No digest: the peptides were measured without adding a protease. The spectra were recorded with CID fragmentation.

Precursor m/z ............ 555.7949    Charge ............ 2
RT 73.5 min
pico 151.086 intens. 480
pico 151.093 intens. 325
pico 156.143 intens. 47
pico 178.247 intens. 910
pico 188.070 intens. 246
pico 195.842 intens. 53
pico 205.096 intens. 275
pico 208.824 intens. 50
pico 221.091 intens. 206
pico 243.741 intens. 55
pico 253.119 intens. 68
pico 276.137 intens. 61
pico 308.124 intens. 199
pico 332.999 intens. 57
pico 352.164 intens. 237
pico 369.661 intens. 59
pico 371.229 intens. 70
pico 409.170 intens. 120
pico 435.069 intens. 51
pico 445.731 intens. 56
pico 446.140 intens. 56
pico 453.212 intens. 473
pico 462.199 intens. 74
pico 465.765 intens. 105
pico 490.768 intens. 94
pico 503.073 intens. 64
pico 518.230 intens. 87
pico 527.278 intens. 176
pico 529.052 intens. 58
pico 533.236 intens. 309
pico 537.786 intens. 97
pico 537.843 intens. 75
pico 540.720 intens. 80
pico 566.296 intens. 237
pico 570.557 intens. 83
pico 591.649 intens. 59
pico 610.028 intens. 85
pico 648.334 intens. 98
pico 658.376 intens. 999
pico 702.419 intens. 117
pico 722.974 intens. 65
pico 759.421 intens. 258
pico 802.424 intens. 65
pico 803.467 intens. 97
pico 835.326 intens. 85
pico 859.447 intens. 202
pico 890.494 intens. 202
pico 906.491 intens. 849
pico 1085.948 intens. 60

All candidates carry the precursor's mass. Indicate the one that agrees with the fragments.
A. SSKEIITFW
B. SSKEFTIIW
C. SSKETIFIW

Choice A (SSKEIITFW). Matching the b and y ions to the spectrum gives 7 for A, 2 for B and 2 for C.

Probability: 99%
Peak annotations:
y1	205.10
y2	352.16
y3	453.21
y4	566.30
b6	658.38
b7	759.42
b8	906.49
b5-H2O	527.28
internal-KEI	371.23